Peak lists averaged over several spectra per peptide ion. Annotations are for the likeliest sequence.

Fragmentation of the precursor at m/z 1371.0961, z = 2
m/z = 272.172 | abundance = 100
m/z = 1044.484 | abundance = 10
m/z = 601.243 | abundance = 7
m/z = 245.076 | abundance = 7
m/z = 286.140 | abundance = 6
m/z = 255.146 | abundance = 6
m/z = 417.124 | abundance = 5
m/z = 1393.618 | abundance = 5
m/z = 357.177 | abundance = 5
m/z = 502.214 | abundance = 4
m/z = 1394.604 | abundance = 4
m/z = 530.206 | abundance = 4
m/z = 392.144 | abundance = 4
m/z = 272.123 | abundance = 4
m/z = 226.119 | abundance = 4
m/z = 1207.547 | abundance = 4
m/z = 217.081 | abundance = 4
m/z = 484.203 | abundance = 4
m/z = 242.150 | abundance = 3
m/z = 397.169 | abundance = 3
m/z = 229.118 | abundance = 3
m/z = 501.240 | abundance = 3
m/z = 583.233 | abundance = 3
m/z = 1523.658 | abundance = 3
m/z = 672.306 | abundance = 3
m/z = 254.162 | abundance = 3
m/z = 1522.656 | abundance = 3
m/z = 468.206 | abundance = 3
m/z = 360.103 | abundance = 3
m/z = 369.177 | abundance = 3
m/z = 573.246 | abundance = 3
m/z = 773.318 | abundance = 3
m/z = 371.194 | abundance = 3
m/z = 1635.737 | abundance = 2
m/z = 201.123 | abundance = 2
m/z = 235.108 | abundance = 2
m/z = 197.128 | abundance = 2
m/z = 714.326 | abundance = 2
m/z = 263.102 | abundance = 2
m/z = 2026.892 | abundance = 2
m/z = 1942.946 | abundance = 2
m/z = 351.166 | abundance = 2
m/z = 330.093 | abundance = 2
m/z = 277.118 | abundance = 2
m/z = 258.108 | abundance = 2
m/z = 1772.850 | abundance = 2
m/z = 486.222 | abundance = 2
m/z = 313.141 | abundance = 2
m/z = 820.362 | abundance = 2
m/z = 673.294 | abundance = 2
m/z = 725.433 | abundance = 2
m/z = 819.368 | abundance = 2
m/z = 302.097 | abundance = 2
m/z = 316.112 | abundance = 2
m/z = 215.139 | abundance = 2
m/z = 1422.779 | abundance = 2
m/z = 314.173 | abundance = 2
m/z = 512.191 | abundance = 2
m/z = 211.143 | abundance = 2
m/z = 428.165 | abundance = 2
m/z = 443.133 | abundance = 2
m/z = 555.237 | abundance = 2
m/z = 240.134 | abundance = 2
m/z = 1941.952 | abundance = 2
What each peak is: 272.172: y2 +PR | 501.240: y4 +ND | 672.306: y6 +GN | 819.368: y7 +F | 1394.604: y12 | 1523.658: y13 +E | 245.076: b2 +DE | 360.103: b3 +D | 417.124: b4 +G | 530.206: b5 +L | 601.243: b6 +A | 714.326: b7 +I | 254.162: y2-H2O | 255.146: y2-NH3 | 512.191: b5-H2O | 583.233: b6-H2O | 217.081: a2 | 502.214: a5 | 573.246: a6 | 201.123: ID-CO internal | 229.118: ID internal | 235.108: DF-CO internal | 242.150: GLA internal | 263.102: DF internal | 277.118: FE internal | 286.140: DGL internal | 302.097: EDG internal | 316.112: EGE internal | 357.177: DGLA internal | 392.144: DFE internal | 820.362: y7 isotope
Assignment: DEDGLAIDFEIEGEYPQ[+0.9840]FGNNDPR
Match confidence: uncertain
Competing matches: DEDGLAIDFEIEGEYPQFGN[+0.9840]NDPR - uncertain; DEDGLAIDFEIEGEYPQFGNN[+0.9840]DPR - outside chance
From protein: Formate acetyltransferase 1 (pflB, P09373)

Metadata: The sample was obtained from Escherichia coli. Fragmentation: HCD.